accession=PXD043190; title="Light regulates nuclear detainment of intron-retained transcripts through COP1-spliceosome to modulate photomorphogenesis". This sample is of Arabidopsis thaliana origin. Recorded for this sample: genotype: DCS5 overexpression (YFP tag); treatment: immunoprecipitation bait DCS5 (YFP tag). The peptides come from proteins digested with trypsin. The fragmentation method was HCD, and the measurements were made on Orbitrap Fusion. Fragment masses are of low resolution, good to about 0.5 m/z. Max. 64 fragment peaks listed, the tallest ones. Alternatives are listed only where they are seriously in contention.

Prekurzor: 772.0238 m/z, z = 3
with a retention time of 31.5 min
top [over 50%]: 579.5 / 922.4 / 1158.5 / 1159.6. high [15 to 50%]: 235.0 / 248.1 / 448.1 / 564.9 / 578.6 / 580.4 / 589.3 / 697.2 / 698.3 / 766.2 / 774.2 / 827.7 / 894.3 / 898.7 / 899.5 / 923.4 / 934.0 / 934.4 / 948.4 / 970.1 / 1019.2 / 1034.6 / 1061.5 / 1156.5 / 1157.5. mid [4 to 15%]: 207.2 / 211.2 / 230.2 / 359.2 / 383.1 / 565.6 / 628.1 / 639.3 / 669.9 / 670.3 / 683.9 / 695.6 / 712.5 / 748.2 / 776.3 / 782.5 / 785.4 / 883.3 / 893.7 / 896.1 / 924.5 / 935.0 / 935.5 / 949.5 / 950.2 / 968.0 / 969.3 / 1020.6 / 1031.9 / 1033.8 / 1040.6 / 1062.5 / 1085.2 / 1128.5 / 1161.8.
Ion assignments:
y2	248.1
y4	448.1
y10	948.4
y11	1061.5
y12	1158.5
y14^2	697.2
y17^2	883.3
y17^3	589.3
y20^2	1040.6
y21^3	748.2
b2	235.0
b8	922.4
b10	1156.5
b12^2	683.9
b13^2	712.5
b15^2	827.7
b17^2	898.7
b18^2	934.0
b19^2	969.3
b20^2	1033.8
y2-H2O	230.2
y3-H2O	359.2
a2	207.2
precursor-H2O^3	766.2
b8 iso1	923.4
y10 iso1	949.5
y11 iso1	1062.5
y12 iso1	1159.6
Candidates, best first:
1. AYEADRSEPHPIGDDAAAAETK	confident
PTMs: none
Molecular formula: C97H148N28O38
Calculated mass: 2313.0509 Da
Precursor mass error: -0.6 ppm
Share of listed intensity explained: 54%
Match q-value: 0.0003
Protein match: Glucose-6-phosphate/phosphate translocator 1, chloroplastic (GPT1, Q9M5A9)
Species: Arabidopsis thaliana
Stretches of unproven order: E3-D5, R6-E8, P9-H10, T21-K22